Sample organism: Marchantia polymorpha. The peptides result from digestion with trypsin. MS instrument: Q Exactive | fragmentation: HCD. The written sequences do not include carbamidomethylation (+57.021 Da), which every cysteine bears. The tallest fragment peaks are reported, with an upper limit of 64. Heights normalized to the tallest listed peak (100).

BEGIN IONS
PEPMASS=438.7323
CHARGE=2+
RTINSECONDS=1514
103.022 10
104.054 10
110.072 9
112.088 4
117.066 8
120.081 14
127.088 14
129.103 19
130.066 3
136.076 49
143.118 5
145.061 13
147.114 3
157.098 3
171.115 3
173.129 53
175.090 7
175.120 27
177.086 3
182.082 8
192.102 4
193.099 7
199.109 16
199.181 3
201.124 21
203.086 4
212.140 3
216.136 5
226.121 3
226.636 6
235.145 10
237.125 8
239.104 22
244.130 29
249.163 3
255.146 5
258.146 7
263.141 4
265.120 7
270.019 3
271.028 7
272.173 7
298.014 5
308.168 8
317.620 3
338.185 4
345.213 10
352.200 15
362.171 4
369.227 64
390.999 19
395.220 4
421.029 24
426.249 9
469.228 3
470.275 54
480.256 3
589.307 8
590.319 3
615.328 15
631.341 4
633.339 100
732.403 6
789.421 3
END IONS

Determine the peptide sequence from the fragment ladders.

The precursor ion at m/z 438.7323 carries charge 2+, so its neutral mass is 875.450 Da.

In the y series, reading runs from the C-terminus and begins at water plus a proton (19.018):
y1 175.120: +156.102 = R
y2 272.173: +97.053 = P
y3 369.227: +97.054 = P
y4 470.275: +101.048 = T
y5 633.339: +163.064 = Y
y6 732.403: +99.064 = V
Step from the last y ion to MH+: 144.05 = a gap consistent with G + S

Series: b; read from: N-terminus; start: a proton (1.007):
b2 145.061: +144.054 = a gap consistent with G + S
b3 244.130: +99.069 = V

So far the sequence reads [144.054 Da]VYTPPR, with masses in place of the unread parts.

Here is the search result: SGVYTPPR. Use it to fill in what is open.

SG accounts for the 144.054 gap (calc. 144.053).
The peptide's calculated mass is 875.450 Da.

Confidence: 0.99
Annotation: 633.339: y5+ | 369.227: y3+ | 470.275: y4+ | 136.076: imm. Y | 244.130: b3+ | 175.120: y1+ | 129.103: internal GV-CO | 199.109: internal TP | 352.200: y3-NH3+ | 615.328: y5-H2O+ | 145.061: b2+ | 235.145: internal VY-CO | 237.125: internal YT-CO | 308.168: y5-H2O++ | 117.066: a2+ | 272.173: y2+ | 265.120: internal YT | 226.636: y4-H2O++ | 732.403: y6+ | 216.136: a3+ | 255.146: y2-NH3+ | 112.088: imm. R-NH3 | 395.220: y7++ | 263.141: internal VY | 362.171: internal YTP | 226.121: b3-H2O+ | 157.098: internal GV | 171.115: internal TP-CO